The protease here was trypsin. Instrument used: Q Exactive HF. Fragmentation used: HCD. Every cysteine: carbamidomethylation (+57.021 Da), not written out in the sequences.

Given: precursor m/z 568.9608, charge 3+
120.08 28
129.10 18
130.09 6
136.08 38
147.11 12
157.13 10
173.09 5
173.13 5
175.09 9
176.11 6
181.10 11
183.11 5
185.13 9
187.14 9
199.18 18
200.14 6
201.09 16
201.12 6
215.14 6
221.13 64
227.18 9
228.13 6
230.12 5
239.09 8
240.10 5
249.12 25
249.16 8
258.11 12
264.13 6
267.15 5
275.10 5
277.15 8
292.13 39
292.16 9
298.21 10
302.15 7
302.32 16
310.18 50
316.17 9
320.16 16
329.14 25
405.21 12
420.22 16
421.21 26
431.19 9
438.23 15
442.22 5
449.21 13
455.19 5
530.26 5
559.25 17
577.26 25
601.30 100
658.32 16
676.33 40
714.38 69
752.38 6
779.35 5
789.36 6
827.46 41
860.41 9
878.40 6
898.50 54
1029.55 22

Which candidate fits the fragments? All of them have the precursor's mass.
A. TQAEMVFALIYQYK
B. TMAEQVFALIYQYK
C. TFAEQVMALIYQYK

Option C. The b and y ions that match come to 9 for A, 8 for B and 14 for C.

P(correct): 0.99
Ions assigned:
120.08,F immonium
129.10,y1-H2O
130.09,y1-NH3
136.08,Y immonium
147.11,y1
157.13,internal-AL-CO
173.09,internal-AE-CO
185.13,internal-AL
199.18,internal-LI-CO
200.14,internal-QV-CO
201.09,internal-AE
221.13,a2
227.18,internal-LI
228.13,internal-QV
230.12,internal-EQ-CO
240.10,internal-EQ-H2O
249.12,b2
249.16,internal-IY-CO
258.11,internal-EQ
264.13,internal-YQ-CO
277.15,internal-IY
292.13,internal-YQ
292.16,a3
298.21,internal-ALI
302.15,b3-H2O
310.18,y2
316.17,internal-MAL
320.16,b3
329.14,internal-AEQ
405.21,internal-IYQ
420.22,y3-H2O
421.21,y3-NH3
431.19,b4-H2O
438.23,y3
449.21,b4
455.19,internal-YQY
559.25,b5-H2O
577.26,b5
601.30,y4
658.32,b6-H2O
676.33,b6
714.38,y5
789.36,b7-H2O
827.46,y6
878.40,b8
898.50,y7
1029.55,y8